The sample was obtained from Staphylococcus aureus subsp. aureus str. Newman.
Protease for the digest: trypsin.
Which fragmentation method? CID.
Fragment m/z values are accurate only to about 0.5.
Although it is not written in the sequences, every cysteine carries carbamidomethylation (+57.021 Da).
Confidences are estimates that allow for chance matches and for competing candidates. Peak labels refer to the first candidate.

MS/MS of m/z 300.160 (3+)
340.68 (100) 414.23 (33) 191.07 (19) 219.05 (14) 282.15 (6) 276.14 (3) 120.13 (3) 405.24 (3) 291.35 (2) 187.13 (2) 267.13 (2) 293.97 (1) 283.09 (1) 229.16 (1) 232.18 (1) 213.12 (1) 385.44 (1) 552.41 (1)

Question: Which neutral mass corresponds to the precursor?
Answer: 897.458 Da [(m/z − 1.00728) × 3].

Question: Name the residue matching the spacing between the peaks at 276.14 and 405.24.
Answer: The peaks are 129.10 apart, matching glutamate (E) with residue mass 129.04.

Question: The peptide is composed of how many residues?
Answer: 7 residues long.

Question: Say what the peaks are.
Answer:
| m/z | ion |
|---|---|
| 120.13 | imm F |
| 191.07 | a2 |
| 219.05 | b2 |
| 276.14 | y2 |
| 340.68 | y5++ |
| 405.24 | y3 |
| 414.23 | y6++ |

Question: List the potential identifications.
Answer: AFFKEEK [firm, 99%]

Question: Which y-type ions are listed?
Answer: y2, y3, y5 and y6.